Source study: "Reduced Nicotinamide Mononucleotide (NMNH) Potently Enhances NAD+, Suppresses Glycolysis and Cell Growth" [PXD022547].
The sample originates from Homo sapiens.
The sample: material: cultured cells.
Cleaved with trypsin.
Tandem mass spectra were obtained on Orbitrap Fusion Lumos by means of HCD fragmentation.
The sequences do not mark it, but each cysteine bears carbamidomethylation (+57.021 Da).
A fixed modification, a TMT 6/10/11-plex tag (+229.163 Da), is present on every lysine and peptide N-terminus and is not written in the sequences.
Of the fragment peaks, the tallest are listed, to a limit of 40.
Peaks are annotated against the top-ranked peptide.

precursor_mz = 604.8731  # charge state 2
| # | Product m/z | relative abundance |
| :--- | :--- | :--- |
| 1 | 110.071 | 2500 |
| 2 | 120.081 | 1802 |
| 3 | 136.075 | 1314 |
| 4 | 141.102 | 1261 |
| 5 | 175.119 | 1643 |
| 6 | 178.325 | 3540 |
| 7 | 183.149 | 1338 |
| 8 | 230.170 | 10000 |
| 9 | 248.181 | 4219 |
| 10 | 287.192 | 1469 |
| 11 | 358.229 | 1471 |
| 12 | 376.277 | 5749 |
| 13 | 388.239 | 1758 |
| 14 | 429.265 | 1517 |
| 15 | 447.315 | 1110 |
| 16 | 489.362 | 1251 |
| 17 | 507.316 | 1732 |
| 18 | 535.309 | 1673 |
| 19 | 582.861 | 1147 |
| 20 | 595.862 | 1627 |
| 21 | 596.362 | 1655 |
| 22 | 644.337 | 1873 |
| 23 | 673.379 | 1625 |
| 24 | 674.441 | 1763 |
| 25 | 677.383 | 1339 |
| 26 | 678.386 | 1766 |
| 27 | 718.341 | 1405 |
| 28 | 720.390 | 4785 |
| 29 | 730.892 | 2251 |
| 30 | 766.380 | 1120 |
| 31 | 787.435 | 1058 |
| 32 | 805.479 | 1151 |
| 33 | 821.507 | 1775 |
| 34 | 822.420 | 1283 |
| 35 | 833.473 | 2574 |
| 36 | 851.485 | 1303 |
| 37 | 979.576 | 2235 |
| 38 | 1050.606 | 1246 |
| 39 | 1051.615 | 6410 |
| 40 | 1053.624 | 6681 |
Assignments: 376.28: y1, 489.36: y2, 674.44: y4, 821.51: y5, 287.19: b1, 388.24: b2, 535.31: b3, 720.39: b5, 833.47: b6, 507.32: a3, 805.48: a6, 596.36: p-17^2, 120.08: Imm-F, 230.17: intact tag
Peptide candidates:
#1 GTFANIK | 98%
Chemical formula: C50[13C]8H95N11[15N]2O14
Theoretical neutral mass: 1207.7331 Da
Backbone bonds with an ion: 5 of 6
Protein match: Iron-responsive element-binding protein 2 (IREB2, P48200)
Position in protein: 797-803
Order not fixed by the main ion series: A4-N5